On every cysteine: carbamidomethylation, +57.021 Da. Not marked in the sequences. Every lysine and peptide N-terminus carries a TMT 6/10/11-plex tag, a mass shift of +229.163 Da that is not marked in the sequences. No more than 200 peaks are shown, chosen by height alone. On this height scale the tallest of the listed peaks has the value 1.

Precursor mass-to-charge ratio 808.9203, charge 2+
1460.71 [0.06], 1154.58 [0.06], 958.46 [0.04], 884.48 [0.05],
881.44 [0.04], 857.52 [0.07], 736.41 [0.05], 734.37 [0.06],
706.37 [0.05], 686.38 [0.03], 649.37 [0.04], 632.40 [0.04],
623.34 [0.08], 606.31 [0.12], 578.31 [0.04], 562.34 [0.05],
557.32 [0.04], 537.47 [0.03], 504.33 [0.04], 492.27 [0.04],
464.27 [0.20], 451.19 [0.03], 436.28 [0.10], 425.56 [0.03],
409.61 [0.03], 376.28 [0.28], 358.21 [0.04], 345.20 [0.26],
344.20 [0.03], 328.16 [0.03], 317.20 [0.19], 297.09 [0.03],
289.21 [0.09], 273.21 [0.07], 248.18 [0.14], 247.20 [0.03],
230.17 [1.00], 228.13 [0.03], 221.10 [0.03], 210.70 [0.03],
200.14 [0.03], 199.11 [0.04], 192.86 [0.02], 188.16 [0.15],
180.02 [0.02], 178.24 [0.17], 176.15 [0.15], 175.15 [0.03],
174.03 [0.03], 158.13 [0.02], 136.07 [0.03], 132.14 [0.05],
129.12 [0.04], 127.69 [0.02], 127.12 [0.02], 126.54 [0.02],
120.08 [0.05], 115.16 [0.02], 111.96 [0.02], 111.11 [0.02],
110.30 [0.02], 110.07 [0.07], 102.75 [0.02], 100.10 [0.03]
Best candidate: DFNQFSSGEK
Confidence: 99%
Modifications: only the fixed ones
Elemental formula: C66[13C]8H111N15[15N]2O23
Precursor error: +0.8 ppm
Share of listed intensity explained: 51%
Bond coverage: 8 of 9
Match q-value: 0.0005
Protein match: Alpha-fetoprotein (AFP, P02771)
Position in protein: 338-347
Organism: Homo sapiens
Residues whose order the peaks leave open: G8-E9
Fragment ions:
* 230.17 = whole tag
* 317.20 = a_1+
* 345.20 = b_1+
* 376.28 = y_1+
* 464.27 = a_2+
* 492.27 = b_2+
* 562.34 = y_3+
* 578.31 = a_3+
* 606.31 = b_3+
* 649.37 = y_4+
* 706.37 = a_4+
* 734.37 = b_4+
* 736.41 = y_5+
* 881.44 = b_5+

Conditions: The sample analysed here came from Homo sapiens. Conditions of this sample: material: secretome (cell culture supernatant). The protease here was trypsin. Instrument of acquisition: Q Exactive.